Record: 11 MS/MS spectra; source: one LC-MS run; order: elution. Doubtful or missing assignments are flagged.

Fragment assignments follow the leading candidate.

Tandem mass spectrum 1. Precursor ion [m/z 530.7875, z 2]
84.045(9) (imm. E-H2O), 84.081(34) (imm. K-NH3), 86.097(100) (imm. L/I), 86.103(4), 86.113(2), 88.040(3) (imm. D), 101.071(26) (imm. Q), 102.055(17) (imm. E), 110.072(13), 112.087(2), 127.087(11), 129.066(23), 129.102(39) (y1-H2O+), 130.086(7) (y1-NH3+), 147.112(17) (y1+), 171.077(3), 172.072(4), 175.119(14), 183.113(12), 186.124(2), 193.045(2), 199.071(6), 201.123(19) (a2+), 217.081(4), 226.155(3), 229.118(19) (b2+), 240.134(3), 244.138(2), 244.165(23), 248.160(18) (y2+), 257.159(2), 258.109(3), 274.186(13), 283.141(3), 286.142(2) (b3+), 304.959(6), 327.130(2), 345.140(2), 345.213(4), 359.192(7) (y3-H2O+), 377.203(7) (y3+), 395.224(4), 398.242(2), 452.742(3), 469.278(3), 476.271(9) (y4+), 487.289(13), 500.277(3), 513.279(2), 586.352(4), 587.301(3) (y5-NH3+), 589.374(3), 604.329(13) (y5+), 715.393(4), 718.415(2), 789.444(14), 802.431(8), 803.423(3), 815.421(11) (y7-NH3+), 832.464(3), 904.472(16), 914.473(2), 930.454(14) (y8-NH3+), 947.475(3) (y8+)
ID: IDGK[Carbamyl]QVETK
Posterior probability: 55%
Other possibilities: [Carbamyl]-IDGKQVETK (prob. 35%)
The site of the modification is ambiguous.
From protein: RRM domain-containing protein (DPMN_017848, A0A9D4S7U8) | Taxon: Dreissena polymorpha | Precursor neutral mass: 1059.560 Da

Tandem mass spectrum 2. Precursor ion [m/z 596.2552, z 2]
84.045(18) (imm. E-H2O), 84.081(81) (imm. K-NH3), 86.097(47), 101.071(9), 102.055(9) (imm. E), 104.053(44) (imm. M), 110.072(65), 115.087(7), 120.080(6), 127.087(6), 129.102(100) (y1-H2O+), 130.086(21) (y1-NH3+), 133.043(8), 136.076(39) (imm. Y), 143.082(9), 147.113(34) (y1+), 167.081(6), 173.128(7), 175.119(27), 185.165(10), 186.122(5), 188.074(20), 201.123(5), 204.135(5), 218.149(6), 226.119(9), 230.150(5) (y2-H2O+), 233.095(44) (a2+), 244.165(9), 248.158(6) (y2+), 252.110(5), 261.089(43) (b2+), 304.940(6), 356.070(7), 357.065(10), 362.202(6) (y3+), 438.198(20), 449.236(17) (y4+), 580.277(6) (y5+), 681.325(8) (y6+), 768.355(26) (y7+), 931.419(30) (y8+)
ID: MEYSTMSNTK
Posterior probability: 75%
Other possibilities: another sequence or form (prob. 25%)
Precursor neutral mass: 1190.496 Da

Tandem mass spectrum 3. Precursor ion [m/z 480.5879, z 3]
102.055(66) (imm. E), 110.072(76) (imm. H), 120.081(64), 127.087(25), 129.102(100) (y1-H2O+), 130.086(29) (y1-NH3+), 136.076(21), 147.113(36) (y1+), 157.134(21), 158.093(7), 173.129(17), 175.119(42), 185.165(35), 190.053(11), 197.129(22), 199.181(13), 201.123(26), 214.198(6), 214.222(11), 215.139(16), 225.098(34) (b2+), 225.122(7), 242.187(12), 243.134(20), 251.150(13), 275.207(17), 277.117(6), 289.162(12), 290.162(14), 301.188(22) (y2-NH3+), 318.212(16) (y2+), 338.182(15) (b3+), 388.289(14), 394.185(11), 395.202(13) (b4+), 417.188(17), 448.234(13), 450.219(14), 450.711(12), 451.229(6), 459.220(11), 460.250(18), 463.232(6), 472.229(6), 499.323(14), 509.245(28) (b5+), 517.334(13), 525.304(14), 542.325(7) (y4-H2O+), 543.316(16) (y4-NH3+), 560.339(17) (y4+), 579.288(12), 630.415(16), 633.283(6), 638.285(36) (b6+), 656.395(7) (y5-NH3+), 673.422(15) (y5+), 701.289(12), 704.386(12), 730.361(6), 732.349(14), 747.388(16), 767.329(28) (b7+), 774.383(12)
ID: HSLGNEEIEIK[Carbamyl]K
Posterior probability: 85%
Other possibilities: another sequence or form (prob. 15%)
Precursor error: +0.2 ppm | Share of listed intensity explained: 44% | From protein: RRM domain-containing protein (DPMN_181670, A0A9D4DFQ5) | Taxon: Dreissena polymorpha | Precursor neutral mass: 1438.742 Da | Residues the ladder does not order: H1-S2, E9-I10

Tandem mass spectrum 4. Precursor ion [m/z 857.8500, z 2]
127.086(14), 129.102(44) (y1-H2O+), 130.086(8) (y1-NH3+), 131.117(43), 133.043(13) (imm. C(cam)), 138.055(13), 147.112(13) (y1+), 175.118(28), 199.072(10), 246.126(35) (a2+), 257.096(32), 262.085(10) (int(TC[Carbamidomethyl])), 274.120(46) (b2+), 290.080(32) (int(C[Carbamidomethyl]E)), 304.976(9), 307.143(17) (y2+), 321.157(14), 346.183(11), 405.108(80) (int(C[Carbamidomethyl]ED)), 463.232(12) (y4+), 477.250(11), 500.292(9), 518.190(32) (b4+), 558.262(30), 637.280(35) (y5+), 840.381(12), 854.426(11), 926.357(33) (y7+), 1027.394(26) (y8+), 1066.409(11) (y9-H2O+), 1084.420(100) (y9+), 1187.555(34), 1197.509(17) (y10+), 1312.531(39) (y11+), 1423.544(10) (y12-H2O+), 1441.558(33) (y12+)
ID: IC[Carbamidomethyl]EDLGTC[Carbamidomethyl]EC[Propionamide]GVC[Carbamidomethyl]K
Posterior probability: 75%
Other possibilities: another sequence or form (prob. 25%)
Precursor neutral mass: 1713.685 Da

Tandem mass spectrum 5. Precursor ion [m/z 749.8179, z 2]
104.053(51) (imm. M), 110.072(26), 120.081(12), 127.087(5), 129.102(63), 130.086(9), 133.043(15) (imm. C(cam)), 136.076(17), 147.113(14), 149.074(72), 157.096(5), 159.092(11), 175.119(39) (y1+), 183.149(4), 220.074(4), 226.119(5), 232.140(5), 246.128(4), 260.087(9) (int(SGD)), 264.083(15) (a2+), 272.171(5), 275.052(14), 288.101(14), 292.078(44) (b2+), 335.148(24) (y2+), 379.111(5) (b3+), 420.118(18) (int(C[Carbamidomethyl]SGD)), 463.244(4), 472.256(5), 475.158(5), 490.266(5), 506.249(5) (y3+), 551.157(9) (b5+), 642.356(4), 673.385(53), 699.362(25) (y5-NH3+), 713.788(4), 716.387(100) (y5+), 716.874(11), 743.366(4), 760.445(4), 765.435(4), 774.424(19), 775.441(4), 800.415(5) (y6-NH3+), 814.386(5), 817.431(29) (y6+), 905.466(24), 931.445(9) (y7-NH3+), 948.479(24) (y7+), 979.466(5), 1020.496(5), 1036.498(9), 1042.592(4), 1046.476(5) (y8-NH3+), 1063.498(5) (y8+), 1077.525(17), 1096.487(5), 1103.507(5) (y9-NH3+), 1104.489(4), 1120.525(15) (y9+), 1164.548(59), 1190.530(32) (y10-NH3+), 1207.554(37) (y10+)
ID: MC[Carbamidomethyl]SGDMTPLK[Carbamyl]C[Carbamidomethyl]R
Posterior probability: 90%
Precursor error: +1.1 ppm | Share of listed intensity explained: 49% | From protein: Tr-type G domain-containing protein (DPMN_107685, A0A9D4K7C8) | Taxon: Dreissena polymorpha | Precursor neutral mass: 1497.621 Da | Residues the ladder does not order: M1-C2, P8-L9

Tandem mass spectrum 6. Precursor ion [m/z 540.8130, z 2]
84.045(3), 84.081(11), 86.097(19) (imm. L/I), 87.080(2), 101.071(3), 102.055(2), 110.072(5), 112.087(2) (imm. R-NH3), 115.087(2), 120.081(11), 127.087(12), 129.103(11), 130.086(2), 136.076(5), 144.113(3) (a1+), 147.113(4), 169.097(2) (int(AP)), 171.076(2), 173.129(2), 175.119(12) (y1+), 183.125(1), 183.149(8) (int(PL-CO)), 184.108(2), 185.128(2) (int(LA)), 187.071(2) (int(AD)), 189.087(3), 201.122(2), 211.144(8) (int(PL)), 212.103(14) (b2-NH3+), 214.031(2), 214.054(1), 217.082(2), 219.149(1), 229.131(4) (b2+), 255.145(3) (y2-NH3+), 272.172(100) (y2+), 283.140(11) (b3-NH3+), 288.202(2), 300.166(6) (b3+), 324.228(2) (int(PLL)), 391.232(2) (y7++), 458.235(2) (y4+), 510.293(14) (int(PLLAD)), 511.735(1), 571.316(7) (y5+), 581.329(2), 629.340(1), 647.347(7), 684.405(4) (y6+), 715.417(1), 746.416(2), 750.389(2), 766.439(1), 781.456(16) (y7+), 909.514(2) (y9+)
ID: K[Carbamyl]GAPLLADPR
Posterior probability: 80%
Other possibilities: [Carbamyl]-KGAPLLADPR (prob. 5%)
The site of the modification is ambiguous.
From protein: RRM domain-containing protein (DPMN_095701, A0A9D4L8E1) | Taxon: Dreissena polymorpha | Precursor neutral mass: 1079.611 Da

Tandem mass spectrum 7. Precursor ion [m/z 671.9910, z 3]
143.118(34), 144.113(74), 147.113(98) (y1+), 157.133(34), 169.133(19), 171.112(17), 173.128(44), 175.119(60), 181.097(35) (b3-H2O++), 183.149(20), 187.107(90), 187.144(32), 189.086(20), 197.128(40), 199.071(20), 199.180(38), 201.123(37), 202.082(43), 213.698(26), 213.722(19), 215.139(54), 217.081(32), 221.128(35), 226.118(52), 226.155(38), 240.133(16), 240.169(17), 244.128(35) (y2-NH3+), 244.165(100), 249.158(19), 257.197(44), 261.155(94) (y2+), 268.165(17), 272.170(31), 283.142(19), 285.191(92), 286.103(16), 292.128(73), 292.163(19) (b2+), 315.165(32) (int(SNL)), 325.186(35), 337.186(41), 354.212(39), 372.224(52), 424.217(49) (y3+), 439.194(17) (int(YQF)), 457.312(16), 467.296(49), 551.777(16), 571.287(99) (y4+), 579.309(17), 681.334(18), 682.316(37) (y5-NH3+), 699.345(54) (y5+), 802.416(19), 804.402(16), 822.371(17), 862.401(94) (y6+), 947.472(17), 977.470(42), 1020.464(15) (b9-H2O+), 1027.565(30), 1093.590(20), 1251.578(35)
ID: YKSNLESESLYQFYNK isolated at M+1
Posterior probability: 90%
Share of listed intensity explained: 27% | Precursor neutral mass: 2012.951 Da (M+1 peak) | Residues the ladder does not order: Y1-K2, S3-L10

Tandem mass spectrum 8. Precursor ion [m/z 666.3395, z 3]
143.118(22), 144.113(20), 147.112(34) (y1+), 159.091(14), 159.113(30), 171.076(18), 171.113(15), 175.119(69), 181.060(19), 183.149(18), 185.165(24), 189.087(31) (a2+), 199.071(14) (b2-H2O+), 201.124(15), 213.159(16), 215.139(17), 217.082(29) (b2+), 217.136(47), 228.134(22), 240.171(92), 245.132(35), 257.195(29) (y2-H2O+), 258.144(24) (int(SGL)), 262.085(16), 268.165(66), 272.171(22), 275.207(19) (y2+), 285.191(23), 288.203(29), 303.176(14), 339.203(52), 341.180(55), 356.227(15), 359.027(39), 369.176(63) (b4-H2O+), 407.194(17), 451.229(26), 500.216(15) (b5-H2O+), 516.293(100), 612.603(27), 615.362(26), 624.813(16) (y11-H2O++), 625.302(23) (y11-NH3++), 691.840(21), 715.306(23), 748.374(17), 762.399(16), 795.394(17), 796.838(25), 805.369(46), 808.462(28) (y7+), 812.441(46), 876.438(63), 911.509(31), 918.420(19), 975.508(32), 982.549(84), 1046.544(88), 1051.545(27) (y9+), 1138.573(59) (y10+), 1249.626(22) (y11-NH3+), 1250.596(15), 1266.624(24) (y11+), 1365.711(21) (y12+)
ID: ESGLMIVQSNEGEFSLKK isolated at M+1
Posterior probability: 90%
Share of listed intensity explained: 23% | From protein: Leucine-rich repeat flightless-interacting protein 2 (DPMN_149538, A0A9D4FG58) | Taxon: Dreissena polymorpha | Precursor neutral mass: 1995.997 Da (M+1 peak) | Residues the ladder does not order: E1-S2, G3-I6, N10-E11, G12-L16

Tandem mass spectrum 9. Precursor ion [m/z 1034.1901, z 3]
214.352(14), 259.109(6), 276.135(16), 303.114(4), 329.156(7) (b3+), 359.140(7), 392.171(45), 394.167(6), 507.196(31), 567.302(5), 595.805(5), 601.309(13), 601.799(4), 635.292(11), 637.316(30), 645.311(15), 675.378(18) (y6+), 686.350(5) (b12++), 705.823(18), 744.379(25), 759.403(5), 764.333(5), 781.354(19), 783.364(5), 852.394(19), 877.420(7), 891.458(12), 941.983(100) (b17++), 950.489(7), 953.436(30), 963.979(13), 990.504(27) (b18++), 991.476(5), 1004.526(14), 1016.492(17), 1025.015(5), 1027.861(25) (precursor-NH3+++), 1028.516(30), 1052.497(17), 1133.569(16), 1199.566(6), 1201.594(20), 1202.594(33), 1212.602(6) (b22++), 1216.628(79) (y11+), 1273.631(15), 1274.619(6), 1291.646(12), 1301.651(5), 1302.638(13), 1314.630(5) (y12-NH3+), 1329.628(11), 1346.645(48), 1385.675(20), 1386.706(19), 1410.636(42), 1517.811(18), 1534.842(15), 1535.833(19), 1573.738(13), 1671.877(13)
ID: RGDVLSAWC[Carbamidomethyl]GIRPLVSDPNKSDTQSIAR isolated at M+2
Posterior probability: 60%
Other possibilities: another sequence or form (prob. 40%)
Precursor neutral mass: 3099.548 Da (M+2 peak)

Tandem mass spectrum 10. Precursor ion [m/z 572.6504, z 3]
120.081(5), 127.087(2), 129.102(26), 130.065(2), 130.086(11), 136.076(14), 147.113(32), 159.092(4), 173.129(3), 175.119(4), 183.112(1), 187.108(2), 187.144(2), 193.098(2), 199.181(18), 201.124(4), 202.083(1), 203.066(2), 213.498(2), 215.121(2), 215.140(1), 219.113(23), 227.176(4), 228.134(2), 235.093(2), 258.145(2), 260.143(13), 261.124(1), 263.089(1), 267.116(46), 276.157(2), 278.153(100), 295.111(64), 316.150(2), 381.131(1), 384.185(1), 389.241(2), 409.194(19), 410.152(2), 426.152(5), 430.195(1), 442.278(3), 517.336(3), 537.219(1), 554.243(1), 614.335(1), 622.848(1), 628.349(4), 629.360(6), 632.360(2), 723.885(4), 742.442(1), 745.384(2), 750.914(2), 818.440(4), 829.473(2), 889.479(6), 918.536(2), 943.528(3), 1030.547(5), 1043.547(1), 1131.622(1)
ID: no peptide assigned
Precursor neutral mass: 1714.929 Da

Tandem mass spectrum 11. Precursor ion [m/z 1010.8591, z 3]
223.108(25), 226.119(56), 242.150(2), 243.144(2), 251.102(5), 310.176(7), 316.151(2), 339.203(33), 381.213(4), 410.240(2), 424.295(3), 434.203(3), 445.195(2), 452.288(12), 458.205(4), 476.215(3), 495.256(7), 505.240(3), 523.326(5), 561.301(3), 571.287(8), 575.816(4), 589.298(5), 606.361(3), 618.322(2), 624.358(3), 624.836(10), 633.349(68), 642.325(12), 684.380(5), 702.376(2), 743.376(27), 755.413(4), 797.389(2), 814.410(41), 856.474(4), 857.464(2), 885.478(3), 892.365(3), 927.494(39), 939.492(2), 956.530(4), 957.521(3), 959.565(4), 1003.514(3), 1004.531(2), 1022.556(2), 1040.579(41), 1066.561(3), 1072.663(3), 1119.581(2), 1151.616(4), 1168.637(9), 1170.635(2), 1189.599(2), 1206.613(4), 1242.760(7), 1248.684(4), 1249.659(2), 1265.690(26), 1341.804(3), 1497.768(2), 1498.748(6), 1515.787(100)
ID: unassigned
Precursor neutral mass: 3029.555 Da

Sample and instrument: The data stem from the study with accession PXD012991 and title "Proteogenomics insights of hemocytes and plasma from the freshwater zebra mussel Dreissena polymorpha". The sample under study is from Dreissena polymorpha. The peptides come from proteins digested with trypsin. The instrument in this experiment was Q Exactive.